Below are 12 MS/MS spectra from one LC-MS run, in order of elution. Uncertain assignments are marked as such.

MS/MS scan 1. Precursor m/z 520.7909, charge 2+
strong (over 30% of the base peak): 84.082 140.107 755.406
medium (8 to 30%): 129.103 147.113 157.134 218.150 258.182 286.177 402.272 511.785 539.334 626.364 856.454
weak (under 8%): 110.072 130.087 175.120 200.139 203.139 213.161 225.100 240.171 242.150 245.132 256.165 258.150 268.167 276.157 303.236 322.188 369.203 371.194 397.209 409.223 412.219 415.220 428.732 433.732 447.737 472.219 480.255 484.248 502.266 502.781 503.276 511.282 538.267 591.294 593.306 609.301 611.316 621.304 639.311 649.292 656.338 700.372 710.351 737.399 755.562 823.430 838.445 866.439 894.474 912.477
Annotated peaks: 147.11 is y(1) +K, 218.15 is y(2) +A, 402.27 is y(3) +K(+56.03), 539.33 is y(4) +H, 626.36 is y(5) +S, 755.41 is y(6) +E, 856.45 is y(7) +T, 428.73 is y(7)^2, 286.18 is b(2) +K(+56.03)T, 415.22 is b(3) +E, 639.31 is b(5) +SH, 823.43 is b(6) +K(+56.03), 412.22 is b(6)^2, 894.47 is b(7) +A, 447.74 is b(7)^2, 129.10 is y(1)-H2O, 130.09 is y(1)-NH3, 200.14 is y(2)-H2O, 737.40 is y(6)-H2O, 369.20 is y(6)-H2O^2, 838.45 is y(7)-H2O, 268.17 is b(2)-H2O, 397.21 is b(3)-H2O, 621.30 is b(5)-H2O, 157.13 is a(1), 258.18 is a(2), 611.32 is a(5), 511.79 is precursor-H2O^2, 225.10 is int. SH, 256.17 is int. K(+56.03)A, 322.19 is int. HK(+56.03), 409.22 is int. SHK(+56.03), 480.26 is int. SHK(+56.03)A, 538.27 is int. ESHK(+56.03), 84.08 is immonium K-NH3, 110.07 is immonium H
ID: K(+56.03)TESHK(+56.03)AK
Confidence: 0.70
Next best: (+56.03)-KTESHK(+56.03)AK [0.20]
From protein: Histone H2A type 2-C (H2AC20, Q16777)
Taxon: Homo sapiens
Measured neutral mass: 1039.567 Da

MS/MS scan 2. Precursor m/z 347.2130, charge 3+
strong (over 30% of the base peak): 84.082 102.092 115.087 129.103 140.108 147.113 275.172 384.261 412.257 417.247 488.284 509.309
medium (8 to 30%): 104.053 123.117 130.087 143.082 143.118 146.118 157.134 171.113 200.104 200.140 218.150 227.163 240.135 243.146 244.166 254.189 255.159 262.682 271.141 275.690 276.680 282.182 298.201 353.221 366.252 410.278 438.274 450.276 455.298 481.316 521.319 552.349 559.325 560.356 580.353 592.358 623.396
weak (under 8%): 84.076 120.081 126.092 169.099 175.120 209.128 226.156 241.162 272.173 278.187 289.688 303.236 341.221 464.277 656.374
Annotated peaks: 147.11 is y(1) +K, 218.15 is y(2) +A, 275.17 is y(3) +G, 417.25 is y(5) +AA, 209.13 is y(5)^2, 488.28 is y(6) +A, 559.33 is y(7) +A, 656.37 is y(8) +P, 200.14 is b(2) +AK, 384.26 is b(3) +K(+56.03), 481.32 is b(4) +P, 241.16 is b(4)^2, 552.35 is b(5) +A, 276.68 is b(5)^2, 623.40 is b(6) +A, 129.10 is y(1)-H2O, 130.09 is y(1)-NH3, 366.25 is b(3)-H2O, 200.10 is int. AAG, 240.14 is int. PAA, 271.14 is int. AAAG, 353.22 is int. K(+56.03)PA, 410.28 is int. KK(+56.03)P, 84.08 is immonium K-NH3
ID: AKK(+56.03)PAAAAGAK
Confidence: 0.85
Modifications: propionylation on K3
Chemical formula: C46H82N14O13
Theoretical neutral mass: 1038.6186 Da
From protein: Histone H1.4 (H1-4, P10412)
Taxon: Homo sapiens
Measured neutral mass: 1038.617 Da

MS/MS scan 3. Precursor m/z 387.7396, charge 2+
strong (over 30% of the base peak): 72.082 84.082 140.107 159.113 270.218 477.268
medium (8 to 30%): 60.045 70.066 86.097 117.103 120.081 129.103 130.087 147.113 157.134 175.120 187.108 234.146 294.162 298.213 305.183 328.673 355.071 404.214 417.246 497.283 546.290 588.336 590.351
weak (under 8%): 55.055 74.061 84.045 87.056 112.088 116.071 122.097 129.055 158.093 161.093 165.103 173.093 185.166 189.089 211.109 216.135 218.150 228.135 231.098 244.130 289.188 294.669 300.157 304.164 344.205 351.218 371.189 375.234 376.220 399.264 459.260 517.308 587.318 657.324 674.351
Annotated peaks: 147.11 is y(1) +K, 234.15 is y(2) +S, 305.18 is y(3) +A, 376.22 is y(4) +A, 477.27 is y(5) +T, 590.35 is y(6) +I, 298.21 is b(2) +K(+56.03)I, 399.26 is b(3) +T, 129.10 is y(1)-H2O, 130.09 is y(1)-NH3, 216.14 is y(2)-H2O, 459.26 is y(5)-H2O, 157.13 is a(1), 270.22 is a(2), 244.13 is int. TAA, 60.05 is immonium S, 74.06 is immonium T, 84.08 is immonium K-NH3, 86.10 is immonium L/I
ID: K(+56.03)ITAASK
Confidence: 0.90
Modifications: propionylation on K1
Chemical formula: C34H63N9O11
Theoretical neutral mass: 773.4647 Da
Measured neutral mass: 773.465 Da

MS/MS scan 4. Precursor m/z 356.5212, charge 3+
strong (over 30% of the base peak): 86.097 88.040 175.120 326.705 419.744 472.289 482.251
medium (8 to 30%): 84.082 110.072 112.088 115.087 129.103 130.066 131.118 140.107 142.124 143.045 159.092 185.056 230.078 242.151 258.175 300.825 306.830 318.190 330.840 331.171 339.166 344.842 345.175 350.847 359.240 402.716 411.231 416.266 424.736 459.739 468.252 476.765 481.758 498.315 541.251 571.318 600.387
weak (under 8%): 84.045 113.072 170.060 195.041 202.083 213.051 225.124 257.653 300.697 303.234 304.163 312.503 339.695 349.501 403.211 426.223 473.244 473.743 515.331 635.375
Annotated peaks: 175.12 is y(1) +R, 258.18 is y(3)^2 +K(+56.03)R, 326.71 is y(4)^2 +H, 419.74 is y(5)^2 +W, 476.77 is y(6)^2 +N, 230.08 is b(2) +DN, 498.32 is y(3)-NH3, 635.38 is y(4)-NH3, 318.19 is y(4)-NH3^2, 411.23 is y(5)-NH3^2, 468.25 is y(6)-NH3^2, 213.05 is b(2)-NH3, 88.04 is a(1), 202.08 is a(2), 350.85 is precursor-NH3^3, 110.07 is immonium H, 112.09 is immonium R-NH3, 159.09 is immonium W
ID: DNWHK(+56.03)RR
Confidence: 0.90
Modifications: propionylation on K5
Chemical formula: C46H70N18O12
Theoretical neutral mass: 1066.5421 Da
From protein: Small ribosomal subunit protein eS8 (RPS8, P62241)
Taxon: Homo sapiens
Measured neutral mass: 1066.542 Da

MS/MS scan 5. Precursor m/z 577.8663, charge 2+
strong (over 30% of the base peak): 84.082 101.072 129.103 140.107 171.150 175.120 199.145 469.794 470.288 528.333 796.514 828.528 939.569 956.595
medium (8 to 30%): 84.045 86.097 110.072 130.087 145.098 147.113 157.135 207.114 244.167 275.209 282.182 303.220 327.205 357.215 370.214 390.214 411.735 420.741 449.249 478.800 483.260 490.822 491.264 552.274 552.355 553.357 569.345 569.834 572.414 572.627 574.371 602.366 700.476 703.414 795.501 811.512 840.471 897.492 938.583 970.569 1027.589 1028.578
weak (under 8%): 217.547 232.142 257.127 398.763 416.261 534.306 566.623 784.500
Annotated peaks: 147.11 is y(1) +K, 275.21 is y(2) +K, 572.41 is y(4) +K(+56.03)L, 700.48 is y(5) +Q, 828.53 is y(6) +Q, 956.60 is y(7) +Q, 478.80 is y(7)^2, 528.33 is y(8)^2 +V, 199.15 is b(2) +VV, 327.21 is b(3) +Q, 129.10 is y(1)-H2O, 130.09 is y(1)-NH3, 811.51 is y(6)-NH3, 939.57 is y(7)-NH3, 470.29 is y(7)-NH3^2, 171.15 is a(2), 84.05 is immonium Q-NH3, 84.08 is immonium K-NH3, 86.10 is immonium L/I, 101.07 is immonium Q
ID: VVQQQK(+56.03)LKK
Confidence: 0.90
Modifications: propionylation on K6
Chemical formula: C52H95N15O14
Theoretical neutral mass: 1153.7183 Da
From protein: Leydig cell tumor 10 kDa protein homolog (C19orf53, Q9UNZ5)
Taxon: Homo sapiens
Measured neutral mass: 1153.718 Da

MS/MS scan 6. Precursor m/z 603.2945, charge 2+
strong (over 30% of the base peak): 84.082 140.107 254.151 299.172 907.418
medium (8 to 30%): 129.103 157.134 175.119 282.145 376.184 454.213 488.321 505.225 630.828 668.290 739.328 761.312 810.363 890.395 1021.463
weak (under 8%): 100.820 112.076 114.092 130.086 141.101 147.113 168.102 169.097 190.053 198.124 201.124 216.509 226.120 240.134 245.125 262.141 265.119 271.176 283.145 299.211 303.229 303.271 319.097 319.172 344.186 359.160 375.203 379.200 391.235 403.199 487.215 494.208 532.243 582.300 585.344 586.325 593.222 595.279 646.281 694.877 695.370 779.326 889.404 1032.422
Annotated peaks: 147.11 is y(1) +K, 262.14 is y(2) +D, 376.18 is y(3) +N, 505.23 is y(4) +E, 668.29 is y(5) +Y, 739.33 is y(6) +A, 810.36 is y(7) +A, 907.42 is y(8) +P, 454.21 is y(8)^2, 1021.46 is y(9) +N, 299.17 is b(2) +K(+56.03)N, 129.10 is y(1)-H2O, 130.09 is y(1)-NH3, 359.16 is y(3)-NH3, 487.22 is y(4)-H2O, 889.40 is y(8)-H2O, 890.40 is y(8)-NH3, 282.15 is b(2)-NH3, 379.20 is b(3)-NH3, 157.13 is a(1), 271.18 is a(2), 141.10 is int. PA-CO, 169.10 is int. PA, 240.13 is int. PAA, 403.20 is int. PAAY, 532.24 is int. PAAYE, 646.28 is int. PAAYEN, 84.08 is immonium K-NH3
ID: K(+56.03)NPAAYENDK
Confidence: 0.90
Modifications: propionylation on K1
Chemical formula: C52H80N14O19
Theoretical neutral mass: 1204.5724 Da
From protein: Cytochrome b-c1 complex subunit 8 (UQCRQ, O14949)
Taxon: Homo sapiens
Measured neutral mass: 1204.574 Da

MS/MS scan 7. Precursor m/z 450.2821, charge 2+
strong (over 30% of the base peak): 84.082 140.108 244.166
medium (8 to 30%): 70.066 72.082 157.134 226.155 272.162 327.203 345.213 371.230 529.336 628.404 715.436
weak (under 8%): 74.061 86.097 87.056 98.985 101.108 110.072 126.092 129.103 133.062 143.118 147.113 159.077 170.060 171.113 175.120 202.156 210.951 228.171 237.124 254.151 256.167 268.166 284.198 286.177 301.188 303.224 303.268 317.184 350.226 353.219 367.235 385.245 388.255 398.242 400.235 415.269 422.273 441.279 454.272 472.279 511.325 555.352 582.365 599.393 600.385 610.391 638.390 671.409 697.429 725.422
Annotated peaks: 147.11 is y(1) +K, 244.17 is y(2) +P, 345.21 is y(3) +T, 529.34 is y(4) +K(+56.03), 628.40 is y(5) +V, 715.44 is y(6) +S, 272.16 is b(2) +K(+56.03)S, 371.23 is b(3) +V, 555.35 is b(4) +K(+56.03), 129.10 is y(1)-H2O, 226.16 is y(2)-H2O, 327.20 is y(3)-H2O, 511.33 is y(4)-H2O, 256.17 is y(4)-H2O^2, 610.39 is y(5)-H2O, 697.43 is y(6)-H2O, 254.15 is b(2)-H2O, 353.22 is b(3)-H2O, 638.39 is b(5)-H2O, 157.13 is a(1), 441.28 is precursor-H2O^2, 268.17 is int. K(+56.03)T-H2O, 284.20 is int. VK(+56.03), 286.18 is int. K(+56.03)T, 367.24 is int. VK(+56.03)T-H2O, 385.25 is int. VK(+56.03)T, 472.28 is int. SVK(+56.03)T, 70.07 is immonium P, 72.08 is immonium V, 74.06 is immonium T, 84.08 is immonium K-NH3, 101.11 is immonium K
ID: K(+56.03)SVK(+56.03)TPK
Confidence: 0.85
Next best: (+56.03)-KSVK(+56.03)TPK [0.05]
Modifications: propionylation on K1 and propionylation on K4
Chemical formula: C41H74N10O12
Theoretical neutral mass: 898.5488 Da
From protein: Histone H1.1 (H1-1, Q02539)
Taxon: Homo sapiens
Measured neutral mass: 898.550 Da

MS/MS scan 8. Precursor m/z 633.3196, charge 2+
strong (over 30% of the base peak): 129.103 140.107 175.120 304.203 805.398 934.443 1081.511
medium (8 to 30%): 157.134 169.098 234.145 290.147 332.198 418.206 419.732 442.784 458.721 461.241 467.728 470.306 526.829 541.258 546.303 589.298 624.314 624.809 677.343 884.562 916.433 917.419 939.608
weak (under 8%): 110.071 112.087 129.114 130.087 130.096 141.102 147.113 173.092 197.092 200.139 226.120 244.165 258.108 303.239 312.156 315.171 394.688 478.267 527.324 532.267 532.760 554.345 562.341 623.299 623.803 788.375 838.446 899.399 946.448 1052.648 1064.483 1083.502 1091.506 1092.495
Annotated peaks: 175.12 is y(1) +R, 290.15 is y(2) +D, 418.21 is y(3) +Q, 546.30 is y(4) +K, 677.34 is y(5) +M, 805.40 is y(6) +Q, 934.44 is y(7) +E, 467.73 is y(7)^2, 1081.51 is y(8) +F, 541.26 is y(8)^2, 332.20 is b(2) +K(+56.03)F, 461.24 is b(3) +E, 589.30 is b(4) +Q, 788.38 is y(6)-NH3, 394.69 is y(6)-NH3^2, 916.43 is y(7)-H2O, 917.42 is y(7)-NH3, 458.72 is y(7)-H2O^2, 1064.48 is y(8)-NH3, 315.17 is b(2)-NH3, 157.13 is a(1), 304.20 is a(2), 624.31 is precursor-H2O^2, 624.81 is precursor-NH3^2, 258.11 is int. EQ, 112.09 is immonium R-NH3, 129.11 is immonium R
ID: K(+56.03)FEQMKQDR
Confidence: 0.90
Modifications: propionylation on K1
Chemical formula: C54H88N16O17S
Theoretical neutral mass: 1264.6234 Da
From protein: Polyadenylate-binding protein 1 (PABPC1, P11940)
Taxon: Homo sapiens
Measured neutral mass: 1264.625 Da

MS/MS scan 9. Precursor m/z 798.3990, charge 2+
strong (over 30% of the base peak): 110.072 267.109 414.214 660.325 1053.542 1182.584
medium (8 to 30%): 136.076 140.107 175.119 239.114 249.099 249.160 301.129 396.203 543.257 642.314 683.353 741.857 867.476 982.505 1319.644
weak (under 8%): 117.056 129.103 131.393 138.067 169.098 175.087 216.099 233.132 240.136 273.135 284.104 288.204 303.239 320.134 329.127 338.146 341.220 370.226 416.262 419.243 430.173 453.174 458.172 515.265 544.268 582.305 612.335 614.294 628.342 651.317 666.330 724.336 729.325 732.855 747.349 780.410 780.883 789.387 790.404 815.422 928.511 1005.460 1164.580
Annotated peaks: 175.12 is y(1) +R, 288.20 is y(2) +L, 419.24 is y(3) +M, 582.31 is y(4) +Y, 683.35 is y(5) +T, 867.48 is y(6) +K(+56.03), 982.51 is y(7) +D, 1053.54 is y(8) +A, 1182.58 is y(9) +E, 1319.64 is y(10) +H, 660.33 is y(10)^2, 741.86 is y(11)^2 +Y, 414.21 is b(3) +LYH, 543.26 is b(4) +E, 614.29 is b(5) +A, 729.33 is b(6) +D, 666.33 is y(5)-NH3, 1164.58 is y(9)-H2O, 651.32 is y(10)-H2O^2, 732.86 is y(11)-H2O^2, 396.20 is b(3)-H2O, 249.16 is a(2), 515.27 is a(4), 789.39 is precursor-H2O^2, 239.11 is int. HE-CO, 249.10 is int. HE-H2O, 267.11 is int. HE, 273.14 is int. YH-CO, 301.13 is int. YH, 320.13 is int. HEA-H2O, 338.15 is int. HEA, 430.17 is int. YHE, 453.17 is int. HEAD, 110.07 is immonium H, 136.08 is immonium Y
ID: LYHEADK(+56.03)TYMLR
Confidence: 0.90
Modifications: propionylation on K7
Chemical formula: C72H110N18O21S
Theoretical neutral mass: 1594.7814 Da
From protein: TIP41-like protein (TIPRL, O75663)
Taxon: Homo sapiens
Measured neutral mass: 1594.783 Da

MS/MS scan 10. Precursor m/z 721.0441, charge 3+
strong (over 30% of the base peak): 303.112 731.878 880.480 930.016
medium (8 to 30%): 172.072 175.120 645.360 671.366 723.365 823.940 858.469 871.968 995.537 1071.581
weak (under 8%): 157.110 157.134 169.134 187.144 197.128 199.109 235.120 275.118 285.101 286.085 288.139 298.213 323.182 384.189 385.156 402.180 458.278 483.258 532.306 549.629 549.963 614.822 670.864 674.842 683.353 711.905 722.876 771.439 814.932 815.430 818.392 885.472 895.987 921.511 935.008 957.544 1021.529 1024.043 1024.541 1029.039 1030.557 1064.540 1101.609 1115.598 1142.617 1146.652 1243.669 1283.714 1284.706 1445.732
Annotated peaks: 175.12 is y(1) +R, 645.36 is y(4) +WQR, 323.18 is y(4)^2, 614.82 is y(8)^2, 683.35 is y(9)^2 +H, 731.88 is y(10)^2 +P, 823.94 is y(11)^2 +K(+56.03), 880.48 is y(12)^2 +L, 930.02 is y(13)^2 +V, 995.54 is y(14)^2 +M, 1024.04 is y(15)^2 +G, 172.07 is b(2) +NG, 303.11 is b(3) +M, 402.18 is b(4) +V, 157.11 is y(1)-H2O, 1064.54 is y(7)-NH3, 674.84 is y(9)-NH3^2, 1445.73 is y(10)-NH3, 722.88 is y(10)-H2O^2, 723.37 is y(10)-NH3^2, 814.93 is y(11)-H2O^2, 815.43 is y(11)-NH3^2, 871.97 is y(12)-NH3^2, 285.10 is b(3)-H2O, 286.09 is b(3)-NH3, 385.16 is b(4)-NH3, 275.12 is a(3), 235.12 is int. PH, 288.14 is int. GMV, 298.21 is int. LK(+56.03), 818.39 is int. PHFHK(+56.03)D, 1024.54 is y(15)^2 isotope
ID: NGMVLK(+56.03)PHFHK(+56.03)DWQRR
Confidence: 0.90
Modifications: propionylation on K6 and propionylation on K11
Chemical formula: C98H149N31O23S
Theoretical neutral mass: 2160.1163 Da
From protein: Large ribosomal subunit protein eL13 (RPL13, P26373)
Taxon: Homo sapiens
Measured neutral mass: 2160.110 Da

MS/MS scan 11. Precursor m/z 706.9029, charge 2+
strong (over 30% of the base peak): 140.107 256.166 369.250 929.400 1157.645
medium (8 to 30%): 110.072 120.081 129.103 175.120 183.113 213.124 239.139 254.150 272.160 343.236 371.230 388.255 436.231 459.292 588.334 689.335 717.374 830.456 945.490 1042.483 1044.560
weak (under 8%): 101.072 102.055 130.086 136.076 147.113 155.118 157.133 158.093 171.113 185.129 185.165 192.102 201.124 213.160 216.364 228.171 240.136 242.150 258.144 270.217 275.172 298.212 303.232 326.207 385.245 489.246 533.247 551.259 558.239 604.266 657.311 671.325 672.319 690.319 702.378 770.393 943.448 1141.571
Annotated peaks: 147.11 is y(1) +K, 275.17 is y(2) +Q, 388.26 is y(3) +L, 459.29 is y(4) +A, 588.33 is y(5) +E, 717.37 is y(6) +E, 830.46 is y(7) +L, 945.49 is y(8) +D, 1044.56 is y(9) +V, 1157.65 is y(10) +L, 256.17 is b(2) +AK(+56.03), 369.25 is b(3) +L, 129.10 is y(1)-H2O, 130.09 is y(1)-NH3, 258.14 is y(2)-NH3, 371.23 is y(3)-NH3, 239.14 is b(2)-NH3, 228.17 is a(2), 101.07 is immonium Q, 102.06 is immonium E
ID: AK(+56.03)LVDLEEALQK
Confidence: 0.90
Modifications: propionylation on K2
Chemical formula: C63H109N15O21
Theoretical neutral mass: 1411.7922 Da
From protein: Keratin, type II cytoskeletal 75 (KRT75, O95678)
Taxon: Homo sapiens
Measured neutral mass: 1411.791 Da

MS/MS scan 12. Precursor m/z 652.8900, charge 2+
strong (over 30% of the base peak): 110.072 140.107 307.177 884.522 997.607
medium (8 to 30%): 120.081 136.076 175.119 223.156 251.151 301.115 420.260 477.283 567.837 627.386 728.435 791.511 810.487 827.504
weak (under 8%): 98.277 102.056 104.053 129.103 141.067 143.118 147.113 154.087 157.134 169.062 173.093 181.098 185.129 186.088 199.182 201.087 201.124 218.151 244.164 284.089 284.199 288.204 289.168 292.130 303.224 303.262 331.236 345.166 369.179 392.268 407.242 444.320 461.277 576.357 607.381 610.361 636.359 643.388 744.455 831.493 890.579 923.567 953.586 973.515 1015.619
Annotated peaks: 147.11 is y(1) +K, 218.15 is y(2) +A, 331.24 is y(3) +L, 444.32 is y(4) +L, 607.38 is y(5) +Y, 791.51 is y(6) +K(+56.03), 890.58 is y(7) +V, 186.09 is b(2) +AN, 301.12 is b(3) +D, 129.10 is y(1)-H2O, 201.12 is y(2)-NH3, 169.06 is b(2)-NH3, 284.09 is b(3)-NH3, 643.39 is precursor-H2O^2, 136.08 is immonium Y
ID: ANDLVK(+56.03)YLLAK at M+1
Confidence: 0.40
Measured neutral mass: 1303.765 Da (M+1 peak)

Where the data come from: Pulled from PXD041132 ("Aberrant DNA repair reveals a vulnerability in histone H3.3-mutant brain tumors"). The sample material stems from Homo sapiens. Total extracts run on SDS-PAGE; histone and SNAP-H3.3 bands excised, propionylated, trypsin digested, C8 StageTip cleaned; C18 nanoLC 50-min gradient, Q Exactive HF DDA top10. The sample: strain: U2OS; material: cells (histone gel bands from total extract). Proteins were proteolysed with trypsin. How were the spectra acquired? On Q Exactive HF, using HCD.